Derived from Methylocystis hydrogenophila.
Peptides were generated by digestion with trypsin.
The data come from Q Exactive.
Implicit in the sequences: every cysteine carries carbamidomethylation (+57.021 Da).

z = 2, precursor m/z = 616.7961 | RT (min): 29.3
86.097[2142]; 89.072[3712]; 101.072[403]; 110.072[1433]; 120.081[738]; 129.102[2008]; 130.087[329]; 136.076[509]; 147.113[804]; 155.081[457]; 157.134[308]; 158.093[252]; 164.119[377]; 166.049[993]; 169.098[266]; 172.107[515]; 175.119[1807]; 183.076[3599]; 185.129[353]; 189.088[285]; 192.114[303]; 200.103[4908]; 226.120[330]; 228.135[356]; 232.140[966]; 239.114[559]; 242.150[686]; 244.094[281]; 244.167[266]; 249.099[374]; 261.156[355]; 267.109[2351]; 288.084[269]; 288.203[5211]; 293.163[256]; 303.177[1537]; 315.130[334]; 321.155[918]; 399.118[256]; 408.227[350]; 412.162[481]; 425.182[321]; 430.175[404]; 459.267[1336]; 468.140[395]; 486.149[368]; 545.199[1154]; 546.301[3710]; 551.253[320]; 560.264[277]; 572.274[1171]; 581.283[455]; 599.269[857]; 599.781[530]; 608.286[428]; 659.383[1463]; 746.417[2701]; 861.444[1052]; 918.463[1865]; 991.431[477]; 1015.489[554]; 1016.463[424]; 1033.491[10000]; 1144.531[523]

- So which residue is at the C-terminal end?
  R = arginine.

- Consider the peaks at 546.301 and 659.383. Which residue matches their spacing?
  The residue matching the gap of 113.082 is leucine or isoleucine (L/I), residue mass 113.084.

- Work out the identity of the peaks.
  - 86.10: immonium L/I
- 101.07: immonium Q
- 158.09: y1-17
- 172.11: a2
- 175.12: y1
- 183.08: b2-17
- 200.10: b2
- 228.14: internal GVA
- 232.14: y2
- 244.09: internal QD
- 288.08: internal DGD
- 303.18: y3
- 315.13: b3
- 459.27: y5
- 546.30: y6
- 572.27: y12-18(2+)
- 581.28: y12(2+)
- 608.29: p-17(2+)
- 659.38: y7
- 746.42: y8
- 861.44: y9
- 918.46: y10
- 1015.49: y11-18
- 1016.46: y11-17
- 1033.49: y11
- 1144.53: y12-17

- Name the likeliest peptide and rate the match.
  AQDGDSLSGVAGR (near certain, 99%)

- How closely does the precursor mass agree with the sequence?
  The calculated m/z equals 616.7969; accordingly, the error equals -1.3 ppm.

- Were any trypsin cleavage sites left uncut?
  Missed sites: 0.

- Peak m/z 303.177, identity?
  m/z 303.177 represents y3, namely the last 3 residues (AGR), charge 1+.